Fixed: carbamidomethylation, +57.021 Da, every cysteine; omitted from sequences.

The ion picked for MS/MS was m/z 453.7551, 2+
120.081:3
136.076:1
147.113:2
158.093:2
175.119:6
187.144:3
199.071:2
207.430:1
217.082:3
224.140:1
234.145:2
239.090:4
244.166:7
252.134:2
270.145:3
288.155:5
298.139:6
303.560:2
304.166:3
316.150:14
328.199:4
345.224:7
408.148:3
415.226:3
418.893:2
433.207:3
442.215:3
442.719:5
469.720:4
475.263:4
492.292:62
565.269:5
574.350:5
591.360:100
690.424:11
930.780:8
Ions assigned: 175.119 = y1; 345.224 = y3; 492.292 = y4; 591.360 = y5; 690.424 = y6; 217.082 = b2; 316.150 = b3; 158.093 = y1-17; 328.199 = y3-17; 475.263 = y4-17; 199.071 = b2-18; 298.139 = b3-18; 288.155 = a3; 304.166 = int VFG; 120.081 = F immonium
Proposed sequence: [+27.9949]-STVVFGLR
Assignment confidence: fairly high, 90%
Alternatives: nothing close
Modified residues: formylation on the N-terminus | Calculated monoisotopic mass: 905.4971 Da | Mass error: -1.6 ppm | Matched intensity: 77% | Backbone bonds with an ion: 5 of 7 | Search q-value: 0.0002 | Protein match: Uncharacterized protein (CHLRE_06g272850v5, A8HVP7) | Protein positions: 55-62 | Taxon: Chlamydomonas reinhardtii | Neutral mass: 905.496 Da

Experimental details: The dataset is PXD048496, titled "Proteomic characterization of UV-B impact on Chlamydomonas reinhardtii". Source species: Chlamydomonas reinhardtii. The proteins underwent trypsin digestion. Measurements were performed with Q Exactive HF as the instrument.